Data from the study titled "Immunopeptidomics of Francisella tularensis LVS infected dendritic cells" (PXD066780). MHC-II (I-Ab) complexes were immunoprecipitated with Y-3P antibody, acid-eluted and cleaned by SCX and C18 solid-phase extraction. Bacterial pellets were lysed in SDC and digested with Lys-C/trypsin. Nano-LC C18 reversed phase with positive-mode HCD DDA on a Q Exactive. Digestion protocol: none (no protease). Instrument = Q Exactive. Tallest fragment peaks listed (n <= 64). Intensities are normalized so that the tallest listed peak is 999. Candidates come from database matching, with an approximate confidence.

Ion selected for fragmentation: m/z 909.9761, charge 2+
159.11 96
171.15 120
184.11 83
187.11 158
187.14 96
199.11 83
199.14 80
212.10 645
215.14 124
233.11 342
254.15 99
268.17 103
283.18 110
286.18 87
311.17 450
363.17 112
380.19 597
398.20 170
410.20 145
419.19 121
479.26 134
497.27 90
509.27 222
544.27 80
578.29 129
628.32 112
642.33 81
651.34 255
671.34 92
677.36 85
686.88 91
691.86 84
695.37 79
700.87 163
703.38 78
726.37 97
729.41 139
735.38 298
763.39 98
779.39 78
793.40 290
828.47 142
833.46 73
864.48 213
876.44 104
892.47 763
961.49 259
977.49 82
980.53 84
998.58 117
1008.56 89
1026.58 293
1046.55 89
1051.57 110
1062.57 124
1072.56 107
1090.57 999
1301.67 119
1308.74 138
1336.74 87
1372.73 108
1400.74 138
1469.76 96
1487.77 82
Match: LTGM[Oxidation]AFRVPTPNVSVVD
Match confidence: 0.99
Mods: oxidation on M4
Error: +1.7 ppm
Intensity explained: 59%
Bonds covered: 9 of 16
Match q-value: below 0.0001
Peak labels: 187.14 [a2], 215.14 [b2], 233.11 [y2], 254.15 [b3-H2O], 268.17 [VSV-H2O internal], 286.18 [VSV internal], 311.17 [PNV internal], 398.20 [PNVS internal], 410.20 [PTPN internal], 419.19 [b4], 497.27 [PNVSV internal], 509.27 [PTPNV internal], 642.33 [b12-H2O 2+], 651.34 [b12 2+], 691.86 [b13-H2O 2+], 700.87 [b13 2+], 729.41 [b7-CH4SO], 735.38 [b14-H2O 2+], 793.40 [b7], 828.47 [b8-CH4SO], 864.48 [a8], 892.47 [b8], 1026.58 [b10-CH4SO], 1062.57 [a10], 1072.56 [b10-H2O], 1090.57 [b10], 1301.67 [b12], 1336.74 [b13-CH4SO], 1400.74 [b13], 1469.76 [b14-H2O], 1487.77 [b14]